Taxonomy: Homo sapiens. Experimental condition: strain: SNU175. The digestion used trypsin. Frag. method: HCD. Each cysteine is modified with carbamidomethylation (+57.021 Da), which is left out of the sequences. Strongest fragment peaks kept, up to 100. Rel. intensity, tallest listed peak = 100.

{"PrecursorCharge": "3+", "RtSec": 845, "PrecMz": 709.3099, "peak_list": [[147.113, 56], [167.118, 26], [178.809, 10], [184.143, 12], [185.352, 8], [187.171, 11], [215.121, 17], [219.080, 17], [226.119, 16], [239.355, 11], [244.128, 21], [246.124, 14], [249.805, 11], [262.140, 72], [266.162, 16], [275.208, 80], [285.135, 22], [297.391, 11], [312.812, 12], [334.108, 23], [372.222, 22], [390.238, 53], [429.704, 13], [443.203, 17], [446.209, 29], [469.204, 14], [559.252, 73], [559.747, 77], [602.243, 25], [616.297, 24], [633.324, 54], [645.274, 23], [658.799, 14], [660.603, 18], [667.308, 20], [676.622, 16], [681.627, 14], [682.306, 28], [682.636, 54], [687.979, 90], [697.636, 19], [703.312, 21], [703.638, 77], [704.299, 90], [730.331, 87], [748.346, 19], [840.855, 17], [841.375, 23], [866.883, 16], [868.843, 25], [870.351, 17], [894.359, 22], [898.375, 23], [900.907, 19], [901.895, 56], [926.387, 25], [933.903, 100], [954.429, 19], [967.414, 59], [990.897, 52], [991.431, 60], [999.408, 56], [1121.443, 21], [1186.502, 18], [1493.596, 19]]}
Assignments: [(147.11, "y1"), (244.13, "y2-18"), (262.14, "y2"), (266.16, "internal HK"), (285.14, "internal FH"), (372.22, "y3-18"), (390.24, "y3"), (446.21, "b4"), (616.30, "y5-17"), (633.32, "y5"), (687.98, "prec-64(3+)"), (703.31, "prec-18(3+)"), (703.64, "prec-17(3+)"), (730.33, "b6"), (748.35, "y6"), (840.86, "y13(2+)"), (868.84, "b14(2+)"), (898.38, "y14(2+)"), (901.90, "y15-64(2+)"), (933.90, "y15(2+)"), (967.41, "y16-64(2+)"), (990.90, "y16-17(2+)"), (999.41, "y16(2+)"), (1121.44, "y9-18"), (1493.60, "b12")]
Call: KMADFHKEEM[Oxidation]DDQDKDK
ID confidence: 0.99
Calculated mass: 2124.9092 Da; Precursor mass error: -0.6 ppm; Explained intensity: 52%; Protein match: Thyroid hormone receptor-associated protein 3 (THRAP3, Q9Y2W1); Measured neutral mass: 2124.908 Da; Order not shown by the fragments: F5-H6, K7-D11, Q13-D14